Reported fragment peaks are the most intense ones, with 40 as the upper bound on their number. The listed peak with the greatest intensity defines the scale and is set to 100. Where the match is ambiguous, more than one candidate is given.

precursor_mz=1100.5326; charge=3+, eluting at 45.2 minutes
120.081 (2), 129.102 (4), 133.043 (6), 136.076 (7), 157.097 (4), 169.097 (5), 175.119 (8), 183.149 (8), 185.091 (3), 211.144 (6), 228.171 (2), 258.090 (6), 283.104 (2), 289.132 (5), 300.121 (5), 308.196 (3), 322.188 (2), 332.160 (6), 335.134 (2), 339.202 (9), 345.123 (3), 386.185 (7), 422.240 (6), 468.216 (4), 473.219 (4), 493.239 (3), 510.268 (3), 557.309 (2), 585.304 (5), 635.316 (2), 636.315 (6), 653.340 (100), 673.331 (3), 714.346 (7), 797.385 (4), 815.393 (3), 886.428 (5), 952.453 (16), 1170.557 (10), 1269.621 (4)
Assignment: SPC[Carbamidomethyl]KPPLNYETAPLQGNYVAFPSDPAYFR
Estimated probability: 90%
PTMs: carbamidomethylation on C3
Monoisotopic mass: 3298.5757 Da
Mass error: +0.1 ppm
Explained intensity: 90%
Bonds covered: 9 of 28
Fragment matches: 653.340 y5, 952.453 y8, 1170.557 y10, 339.202 int PLQ, 183.149 int PL-CO, 175.119 y1, 136.076 imm. Y, 386.185 int PC[Carbamidomethyl]K, 714.346 int PPLNYE, 422.240 int PPLN, 211.144 int PL, 636.315 y5-NH3, 332.160 int FPS, 133.043 imm. C(cam), 258.090 int PC[Carbamidomethyl], 169.097 int AP, 300.121 int PSD, 289.132 int C[Carbamidomethyl]K, 585.304 int PPLNY, 1269.621 y11, 157.097 a2, 473.219 b4, 510.268 int PLQGN, 308.196 int PPL, 673.331 int PLQGNY, 185.091 b2, 345.123 b3, 322.188 y2, 335.134 int GNY, 635.316 y11^2, 120.081 imm. F

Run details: Fragmentation was done with HCD. The sample consists of synthetic peptides.